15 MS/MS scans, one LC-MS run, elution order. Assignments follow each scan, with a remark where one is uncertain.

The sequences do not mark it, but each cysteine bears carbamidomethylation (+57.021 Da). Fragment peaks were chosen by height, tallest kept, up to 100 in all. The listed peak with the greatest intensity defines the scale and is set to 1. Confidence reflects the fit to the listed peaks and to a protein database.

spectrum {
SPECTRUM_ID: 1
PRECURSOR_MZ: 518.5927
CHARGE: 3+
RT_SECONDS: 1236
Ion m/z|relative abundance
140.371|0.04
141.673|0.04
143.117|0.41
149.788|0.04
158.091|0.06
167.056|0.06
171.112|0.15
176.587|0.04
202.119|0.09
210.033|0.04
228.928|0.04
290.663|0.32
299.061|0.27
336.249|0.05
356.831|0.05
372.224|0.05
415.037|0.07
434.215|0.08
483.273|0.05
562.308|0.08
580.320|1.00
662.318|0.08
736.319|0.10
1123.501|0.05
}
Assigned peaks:
| m/z | ion |
|---|---|
| 171.112 | b2 |
| 580.320 | b6 |
| 158.091 | y1-17 |
| 562.308 | b6-18 |
| 143.117 | a2 |
Best match: GLSPQPAPDASDRSR - 60%; anything else - 40%

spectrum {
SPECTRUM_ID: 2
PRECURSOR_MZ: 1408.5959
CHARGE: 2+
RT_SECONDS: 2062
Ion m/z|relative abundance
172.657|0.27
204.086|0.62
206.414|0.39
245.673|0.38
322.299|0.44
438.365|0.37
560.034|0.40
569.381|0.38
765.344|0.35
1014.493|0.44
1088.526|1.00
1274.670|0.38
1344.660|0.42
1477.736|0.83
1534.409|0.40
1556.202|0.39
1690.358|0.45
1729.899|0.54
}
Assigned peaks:
| m/z | ion |
|---|---|
| 1088.526 | y10 |
| 1477.736 | y13 |
Best match: CIPDDDEDSYEIFEPPESTVMATR - 60%; anything else - 40%

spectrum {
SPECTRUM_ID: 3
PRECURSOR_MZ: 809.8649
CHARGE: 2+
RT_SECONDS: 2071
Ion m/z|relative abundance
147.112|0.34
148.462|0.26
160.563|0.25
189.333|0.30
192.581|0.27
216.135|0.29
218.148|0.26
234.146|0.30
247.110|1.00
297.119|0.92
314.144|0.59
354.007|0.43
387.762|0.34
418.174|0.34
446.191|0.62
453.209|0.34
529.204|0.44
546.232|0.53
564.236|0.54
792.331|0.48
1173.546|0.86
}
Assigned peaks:
| m/z | ion |
|---|---|
| 147.112 | y1 |
| 234.146 | y2 |
| 1173.546 | y10 |
| 216.135 | b2 |
| 446.191 | b4 |
Best match: SKDDPDDCPIELSK - 90%
Molecular formula: C66H107N17O28S
Share of listed intensity explained: 25%

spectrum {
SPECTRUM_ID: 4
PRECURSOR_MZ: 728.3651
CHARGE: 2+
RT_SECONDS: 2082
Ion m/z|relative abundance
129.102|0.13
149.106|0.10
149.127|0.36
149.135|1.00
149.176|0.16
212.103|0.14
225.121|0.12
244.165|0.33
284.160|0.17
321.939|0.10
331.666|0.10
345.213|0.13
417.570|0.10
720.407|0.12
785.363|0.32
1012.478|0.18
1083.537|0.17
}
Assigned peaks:
| m/z | ion |
|---|---|
| 244.165 | y2 |
| 345.213 | y3 |
| 785.363 | y7 |
| 1012.478 | y9 |
| 1083.537 | y10 |
| 129.102 | y1-18 |
| 284.160 | b3-18 |
Best match: LSTAANIGHMDTPK - 90%
Molecular formula: C61H102N18O21S
Share of listed intensity explained: 38%

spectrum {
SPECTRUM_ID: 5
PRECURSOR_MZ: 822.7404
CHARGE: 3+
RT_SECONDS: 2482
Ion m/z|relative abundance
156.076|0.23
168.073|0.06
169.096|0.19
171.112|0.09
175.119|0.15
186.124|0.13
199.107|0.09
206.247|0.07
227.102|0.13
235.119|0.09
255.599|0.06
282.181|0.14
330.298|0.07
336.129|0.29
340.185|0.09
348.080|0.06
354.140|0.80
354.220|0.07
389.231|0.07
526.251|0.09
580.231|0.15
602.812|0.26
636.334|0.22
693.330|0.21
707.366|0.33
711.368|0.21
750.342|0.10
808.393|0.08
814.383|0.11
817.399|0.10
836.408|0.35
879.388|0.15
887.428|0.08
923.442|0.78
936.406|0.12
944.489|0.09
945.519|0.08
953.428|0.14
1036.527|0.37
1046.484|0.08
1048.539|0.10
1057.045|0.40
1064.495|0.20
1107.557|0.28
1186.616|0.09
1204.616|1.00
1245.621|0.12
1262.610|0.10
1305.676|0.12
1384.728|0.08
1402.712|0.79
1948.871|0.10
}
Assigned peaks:
| m/z | ion |
|---|---|
| 175.119 | y1 |
| 636.334 | y6 |
| 707.366 | y7 |
| 836.408 | y8 |
| 923.442 | y9 |
| 1036.527 | y10 |
| 1107.557 | y11 |
| 1204.616 | y12 |
| 602.812 | y12^2 |
| 1305.676 | y13 |
| 1402.712 | y14 |
| 1057.045 | y21^2 |
| 354.140 | b3 |
| 580.231 | b5 |
| 693.330 | b6 |
| 750.342 | b7 |
| 879.388 | b8 |
| 936.406 | b9 |
| 1064.495 | b10 |
| 1262.610 | b12 |
| 1046.484 | b21^2 |
| 1186.616 | y12-18 |
| 1384.728 | y14-18 |
| 1048.539 | y21-17^2 |
| 336.129 | b3-18 |
| 169.096 | int. PA |
| 171.112 | int. IG |
| 186.124 | int. GK |
| 199.107 | int. PT |
| 227.102 | int. PE |
| 235.119 | int. HP |
| 282.181 | int. PAL |
| 340.185 | int. PEI |
| 526.251 | int. PEIGE |
Best match: TDHPEIGEGKPTPALSEASSSSIR - 99%
Molecular formula: C103H168N30O40
Share of listed intensity explained: 83%

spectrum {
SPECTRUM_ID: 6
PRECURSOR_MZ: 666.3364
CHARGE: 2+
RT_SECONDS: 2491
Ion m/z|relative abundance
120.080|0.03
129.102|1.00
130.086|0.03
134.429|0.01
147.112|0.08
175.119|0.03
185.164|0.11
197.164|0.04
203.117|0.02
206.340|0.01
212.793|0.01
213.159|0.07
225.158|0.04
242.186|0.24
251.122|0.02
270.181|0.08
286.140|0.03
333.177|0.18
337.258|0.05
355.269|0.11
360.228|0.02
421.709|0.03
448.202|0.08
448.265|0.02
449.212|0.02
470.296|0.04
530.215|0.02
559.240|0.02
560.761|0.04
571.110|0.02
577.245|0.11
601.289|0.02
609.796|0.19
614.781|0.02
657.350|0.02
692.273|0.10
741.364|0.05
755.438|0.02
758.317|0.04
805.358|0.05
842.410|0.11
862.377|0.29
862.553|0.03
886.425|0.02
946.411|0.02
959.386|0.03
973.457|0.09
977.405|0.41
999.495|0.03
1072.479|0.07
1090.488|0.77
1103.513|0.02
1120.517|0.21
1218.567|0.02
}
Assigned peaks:
| m/z | ion |
|---|---|
| 147.112 | y1 |
| 333.177 | y3 |
| 448.202 | y4 |
| 577.245 | y5 |
| 692.273 | y6 |
| 805.358 | y7 |
| 862.377 | y8 |
| 977.405 | y9 |
| 1090.488 | y10 |
| 609.796 | y11^2 |
| 242.186 | b2 |
| 355.269 | b3 |
| 470.296 | b4 |
| 999.495 | b9 |
| 129.102 | y1-18 |
| 130.086 | y1-17 |
| 559.240 | y5-18 |
| 959.386 | y9-18 |
| 1072.479 | y10-18 |
| 225.158 | b2-17 |
| 337.258 | b3-18 |
| 286.140 | int. LDG |
Best match: LKLDGLDEDGEK - 99%
Molecular formula: C56H94N14O23
Share of listed intensity explained: 75%
Further peaks fit a co-eluting peptide: IVFMTTNHVDR (2+, m/z 666.84): y1 175.119, b2 213.159, b3 360.228, y6 741.364, y7 842.410, y9 1120.517

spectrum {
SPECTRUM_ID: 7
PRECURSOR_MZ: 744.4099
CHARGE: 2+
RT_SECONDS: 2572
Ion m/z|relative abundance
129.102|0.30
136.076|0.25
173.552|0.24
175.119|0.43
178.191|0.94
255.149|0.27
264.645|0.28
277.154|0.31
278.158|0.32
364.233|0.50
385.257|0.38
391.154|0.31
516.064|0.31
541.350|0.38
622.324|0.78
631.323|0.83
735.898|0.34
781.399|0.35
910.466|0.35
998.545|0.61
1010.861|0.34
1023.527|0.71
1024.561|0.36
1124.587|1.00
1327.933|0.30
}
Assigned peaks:
| m/z | ion |
|---|---|
| 175.119 | y1 |
| 385.257 | y3 |
| 781.399 | y7 |
| 910.466 | y8 |
| 1023.527 | y9 |
| 1124.587 | y10 |
| 631.323 | y11^2 |
| 364.233 | b3 |
| 622.324 | y11-18^2 |
| 735.898 | parent-17^2 |
Best match: LLHTLEGHAMPIR - 99%
Molecular formula: C66H110N20O17S
Share of listed intensity explained: 51%

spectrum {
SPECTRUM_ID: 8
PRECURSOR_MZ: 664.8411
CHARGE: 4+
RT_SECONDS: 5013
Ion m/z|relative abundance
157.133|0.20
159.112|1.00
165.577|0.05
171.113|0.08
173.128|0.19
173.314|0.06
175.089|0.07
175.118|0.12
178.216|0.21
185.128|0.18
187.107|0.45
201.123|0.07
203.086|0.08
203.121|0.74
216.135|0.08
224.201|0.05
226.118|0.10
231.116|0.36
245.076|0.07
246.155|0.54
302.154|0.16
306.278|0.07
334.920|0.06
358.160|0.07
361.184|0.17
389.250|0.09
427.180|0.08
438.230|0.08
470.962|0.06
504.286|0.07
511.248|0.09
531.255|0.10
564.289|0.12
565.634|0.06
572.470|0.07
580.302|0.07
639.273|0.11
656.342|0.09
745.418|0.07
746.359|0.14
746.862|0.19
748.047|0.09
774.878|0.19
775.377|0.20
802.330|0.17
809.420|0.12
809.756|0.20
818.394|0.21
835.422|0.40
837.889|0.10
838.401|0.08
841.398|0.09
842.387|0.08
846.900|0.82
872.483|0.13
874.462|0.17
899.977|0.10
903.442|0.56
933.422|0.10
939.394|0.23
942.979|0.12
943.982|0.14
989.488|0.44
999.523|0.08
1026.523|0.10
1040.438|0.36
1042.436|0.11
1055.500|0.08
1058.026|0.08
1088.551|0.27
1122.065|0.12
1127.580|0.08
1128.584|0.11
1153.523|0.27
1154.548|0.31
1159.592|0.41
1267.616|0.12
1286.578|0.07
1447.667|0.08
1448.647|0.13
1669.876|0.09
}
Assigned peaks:
| m/z | ion |
|---|---|
| 389.250 | y3 |
| 745.418 | y6 |
| 874.462 | y7 |
| 989.488 | y8 |
| 1088.551 | y9 |
| 1159.592 | y10 |
| 580.302 | y10^2 |
| 835.422 | y16^2 |
| 942.979 | y18^2 |
| 999.523 | y19^2 |
| 748.047 | y21^3 |
| 809.420 | y23^3 |
| 231.116 | b2 |
| 302.154 | b3 |
| 203.121 | a2 |
| 358.160 | int. LED |
| 511.248 | int. PGDGAI |
| 809.756 | y23^3+i |
Best match: VMALEDLSKPGDGAIAVDELQDNKK - 99%
Molecular formula: C113H190N30O41S
Share of listed intensity explained: 28%
Further peaks fit a co-eluting peptide: SVIGSGPQLLTHYYDDAR (3+, m/z 664.66): y1 175.118, b2 187.107, y2 246.155, y3 361.184, y5 639.273, y6 802.330, y7 939.394, y8 1040.438, y9 1153.523

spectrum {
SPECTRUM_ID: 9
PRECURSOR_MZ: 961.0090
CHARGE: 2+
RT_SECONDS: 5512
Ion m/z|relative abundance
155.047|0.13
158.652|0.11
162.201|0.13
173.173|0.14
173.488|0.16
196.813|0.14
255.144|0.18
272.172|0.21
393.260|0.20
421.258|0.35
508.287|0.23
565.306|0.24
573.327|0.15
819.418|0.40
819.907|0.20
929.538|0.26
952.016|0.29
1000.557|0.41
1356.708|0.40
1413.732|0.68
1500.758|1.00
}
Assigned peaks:
| m/z | ion |
|---|---|
| 272.172 | y2 |
| 929.538 | y9 |
| 1000.557 | y10 |
| 1356.708 | y13 |
| 1413.732 | y14 |
| 1500.758 | y15 |
| 819.418 | y16^2 |
| 421.258 | b4 |
| 508.287 | b5 |
| 565.306 | b6 |
| 255.144 | y2-17 |
| 393.260 | a4 |
| 952.016 | parent-18^2 |
Best match: IGLHSGPCVAGVVGLTMPR - 90%
Molecular formula: C83H141N25O23S2
Share of listed intensity explained: 81%

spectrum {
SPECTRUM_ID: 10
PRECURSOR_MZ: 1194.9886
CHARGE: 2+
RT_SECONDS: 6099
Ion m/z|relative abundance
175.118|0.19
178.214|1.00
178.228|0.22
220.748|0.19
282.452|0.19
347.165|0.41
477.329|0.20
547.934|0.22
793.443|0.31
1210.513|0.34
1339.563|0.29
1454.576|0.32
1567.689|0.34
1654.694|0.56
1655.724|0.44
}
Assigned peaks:
| m/z | ion |
|---|---|
| 175.118 | y1 |
| 347.165 | y3 |
| 1210.513 | y10 |
| 1339.563 | y11 |
| 1454.576 | y12 |
| 1567.689 | y13 |
| 1654.694 | y14 |
Best match: TGMDCGLSLDEDNMEFQVGDR - 90%
Molecular formula: C95H149N27O39S3
Share of listed intensity explained: 47%

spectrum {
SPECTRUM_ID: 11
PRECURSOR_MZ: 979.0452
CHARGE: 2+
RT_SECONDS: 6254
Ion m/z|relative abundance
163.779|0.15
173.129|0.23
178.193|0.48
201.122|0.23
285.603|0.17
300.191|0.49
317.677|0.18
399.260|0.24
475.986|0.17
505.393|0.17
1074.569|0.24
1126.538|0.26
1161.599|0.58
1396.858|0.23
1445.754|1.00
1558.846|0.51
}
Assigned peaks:
| m/z | ion |
|---|---|
| 1074.569 | y10 |
| 1161.599 | y11 |
| 1445.754 | y15 |
| 1558.846 | y16 |
| 201.122 | b2 |
| 300.191 | b3 |
| 399.260 | b4 |
| 173.129 | a2 |
Best match: TVVVLGGGISGLAASYHLSR - 90%
Molecular formula: C87H145N25O26
Share of listed intensity explained: 66%

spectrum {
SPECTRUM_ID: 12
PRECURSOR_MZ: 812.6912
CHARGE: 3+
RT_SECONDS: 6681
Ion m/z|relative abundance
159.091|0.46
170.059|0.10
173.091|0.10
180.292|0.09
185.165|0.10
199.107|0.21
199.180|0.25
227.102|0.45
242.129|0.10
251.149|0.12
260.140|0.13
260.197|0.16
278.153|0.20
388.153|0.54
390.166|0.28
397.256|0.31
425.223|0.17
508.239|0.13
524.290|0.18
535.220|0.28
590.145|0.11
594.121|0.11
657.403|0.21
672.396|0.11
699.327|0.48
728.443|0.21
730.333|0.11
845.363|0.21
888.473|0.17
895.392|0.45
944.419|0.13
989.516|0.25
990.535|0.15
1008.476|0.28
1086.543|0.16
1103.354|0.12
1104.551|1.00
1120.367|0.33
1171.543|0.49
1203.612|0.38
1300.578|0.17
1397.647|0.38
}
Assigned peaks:
| m/z | ion |
|---|---|
| 260.197 | y2 |
| 397.256 | y3 |
| 657.403 | y5 |
| 728.443 | y6 |
| 888.473 | y7 |
| 989.516 | y8 |
| 1104.551 | y9 |
| 1203.612 | y10 |
| 1120.367 | b9 |
| 1086.543 | y9-18 |
| 944.419 | y16-18^2 |
| 1103.354 | b9-17 |
| 260.140 | a2 |
| 159.091 | W immonium |
Best match: WTDQDDDEDLVDTCAFLHIK - 90%
Molecular formula: C105H154N26O39S
Share of listed intensity explained: 39%
Further peaks fit a co-eluting peptide: ILPEYLSNWTMEK (2+, m/z 812.41): y4 508.239, y7 895.392, y8 1008.476, y9 1171.543, y10 1300.578

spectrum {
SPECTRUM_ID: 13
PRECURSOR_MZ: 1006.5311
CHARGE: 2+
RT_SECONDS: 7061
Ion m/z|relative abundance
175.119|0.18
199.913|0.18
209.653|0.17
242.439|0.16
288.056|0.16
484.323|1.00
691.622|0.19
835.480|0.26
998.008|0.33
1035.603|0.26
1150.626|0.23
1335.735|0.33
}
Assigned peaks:
| m/z | ion |
|---|---|
| 175.119 | y1 |
| 484.323 | y4 |
| 835.480 | y7 |
| 1035.603 | y9 |
| 1150.626 | y10 |
| 998.008 | parent-17^2 |
Best match: QFGPTFALDTVHVDPVIR - 90%
Molecular formula: C93H142N24O26
Share of listed intensity explained: 66%

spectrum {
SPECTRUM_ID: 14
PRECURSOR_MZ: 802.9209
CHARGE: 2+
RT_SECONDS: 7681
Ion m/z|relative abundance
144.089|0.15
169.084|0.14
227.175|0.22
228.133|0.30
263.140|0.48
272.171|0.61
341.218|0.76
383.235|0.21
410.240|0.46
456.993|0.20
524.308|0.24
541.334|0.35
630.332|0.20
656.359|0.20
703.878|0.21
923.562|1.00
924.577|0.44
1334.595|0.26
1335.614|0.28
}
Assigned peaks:
| m/z | ion |
|---|---|
| 227.175 | b2 |
| 341.218 | b3 |
| 541.334 | b5 |
| 656.359 | b6 |
| 410.240 | b4-18 |
| 524.308 | b5-17 |
Best match: LLNSIDVDREQFR - 90%
Molecular formula: C69H113N21O23
Share of listed intensity explained: 33%

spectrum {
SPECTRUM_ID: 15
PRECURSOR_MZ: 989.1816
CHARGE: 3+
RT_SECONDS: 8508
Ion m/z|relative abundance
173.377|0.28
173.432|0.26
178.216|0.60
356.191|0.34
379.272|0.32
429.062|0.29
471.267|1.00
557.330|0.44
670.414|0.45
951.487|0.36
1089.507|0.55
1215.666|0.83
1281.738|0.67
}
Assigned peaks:
| m/z | ion |
|---|---|
| 471.267 | y4 |
| 1089.507 | y10 |
| 951.487 | y27^3 |
| 557.330 | b6 |
| 670.414 | b7 |
Best match: LSTAIALIGCPPLVLLDEPTTGM(ox)DPQAR - 60%; anything else - 40%

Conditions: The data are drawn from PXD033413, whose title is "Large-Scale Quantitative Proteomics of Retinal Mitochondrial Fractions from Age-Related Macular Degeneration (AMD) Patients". The sample was prepared from Homo sapiens. Sample details: material: retinal pigment epithelium, organelle-enriched fraction; clinical group: early AMD (Minnesota Grading System stage 2). Proteins were cut into peptides with trypsin. The instrument used was Orbitrap Fusion Lumos.